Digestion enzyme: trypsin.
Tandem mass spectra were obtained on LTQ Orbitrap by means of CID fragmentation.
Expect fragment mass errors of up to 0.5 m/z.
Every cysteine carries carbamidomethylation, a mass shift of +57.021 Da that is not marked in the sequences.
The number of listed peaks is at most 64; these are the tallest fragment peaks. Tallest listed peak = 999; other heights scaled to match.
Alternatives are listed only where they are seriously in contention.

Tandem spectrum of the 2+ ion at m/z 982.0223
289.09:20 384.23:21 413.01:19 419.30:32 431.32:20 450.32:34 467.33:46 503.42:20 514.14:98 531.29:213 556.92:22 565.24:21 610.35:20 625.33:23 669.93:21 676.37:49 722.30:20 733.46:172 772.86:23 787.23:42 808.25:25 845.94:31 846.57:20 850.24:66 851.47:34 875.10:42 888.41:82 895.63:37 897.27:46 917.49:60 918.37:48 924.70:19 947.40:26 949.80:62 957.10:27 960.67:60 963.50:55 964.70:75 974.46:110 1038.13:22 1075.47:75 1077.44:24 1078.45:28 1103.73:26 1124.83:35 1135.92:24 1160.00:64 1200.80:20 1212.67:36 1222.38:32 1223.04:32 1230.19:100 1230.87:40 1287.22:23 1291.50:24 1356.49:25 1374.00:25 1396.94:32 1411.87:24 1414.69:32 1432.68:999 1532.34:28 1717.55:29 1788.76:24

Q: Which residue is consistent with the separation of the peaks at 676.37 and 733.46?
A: Taking the difference yields 57.09, in agreement with glycine (G), residue mass 57.02.

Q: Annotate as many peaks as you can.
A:
514.14	b5-NH3
531.29	b5
610.35	b6-H2O
676.37	y6
733.46	y7
846.57	y8
888.41	b8
917.49	y9
974.46	y10
1075.47	y11
1212.67	b12-H2O
1414.69	y14-H2O
1432.68	y14
1788.76	b18

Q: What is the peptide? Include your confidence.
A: VAM[Oxidation]NVPIFTGALGSTEIAR, firm, 99%

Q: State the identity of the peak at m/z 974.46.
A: It is y10 at m/z 974.46: the last 10 residues (GALGSTEIAR), charge 1+.